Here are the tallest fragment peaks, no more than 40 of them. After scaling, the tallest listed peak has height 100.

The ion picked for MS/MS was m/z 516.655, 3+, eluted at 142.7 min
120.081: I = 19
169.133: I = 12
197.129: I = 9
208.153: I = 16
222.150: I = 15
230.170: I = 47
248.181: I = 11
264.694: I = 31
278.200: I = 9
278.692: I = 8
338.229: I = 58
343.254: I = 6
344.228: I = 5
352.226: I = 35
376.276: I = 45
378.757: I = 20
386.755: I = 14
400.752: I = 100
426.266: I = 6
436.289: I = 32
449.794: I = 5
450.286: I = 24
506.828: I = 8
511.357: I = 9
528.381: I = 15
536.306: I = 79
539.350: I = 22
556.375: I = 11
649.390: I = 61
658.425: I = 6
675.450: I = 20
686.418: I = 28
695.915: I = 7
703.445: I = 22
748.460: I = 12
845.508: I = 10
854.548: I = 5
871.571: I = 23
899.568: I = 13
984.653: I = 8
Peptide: [TMT6plex]-RGIFPVLC[Carbamidomethyl]K[TMT6plex]
Assignment confidence: 99%
Runners-up: nothing close
Elemental formula: C66[13C]8H124N16[15N]2O15S; Monoisotopic mass: 1546.9423 Da; Matched intensity: 73%; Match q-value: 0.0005; Protein: Pyruvate kinase PKM (PKM, P14618); Residues: 467-475
What each peak is: imm. F at 120.08, internal PV-CO at 169.13, internal PV at 197.13, b2²⁺ at 222.15, intact tag at 230.17, b3²⁺ at 278.69, b4²⁺ at 352.23, y1 at 376.28, b5²⁺ at 400.75, b2-NH3 at 426.27, b6²⁺ at 450.29, b7²⁺ at 506.83, a3 at 528.38, y2 at 536.31, b3-NH3 at 539.35, b3 at 556.38, y3 at 649.39, a4 at 675.45, b4-NH3 at 686.42, b4 at 703.45, y4 at 748.46, y5 at 845.51, a6 at 871.57, b6 at 899.57

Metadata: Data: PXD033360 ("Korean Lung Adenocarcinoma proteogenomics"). The sample material stems from Homo sapiens. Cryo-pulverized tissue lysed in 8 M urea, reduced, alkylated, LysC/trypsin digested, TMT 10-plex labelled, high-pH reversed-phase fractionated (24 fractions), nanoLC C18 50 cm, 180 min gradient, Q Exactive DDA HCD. The sample: material: lung tissue; clinical group: never-smoker lung adenocarcinoma without EGFR or ALK alteration; extract: tryptic peptides, high-pH reversed-phase fraction, global proteome; fraction: 8. The proteins had been digested by trypsin. MS instrument: Q Exactive | fragmentation: HCD.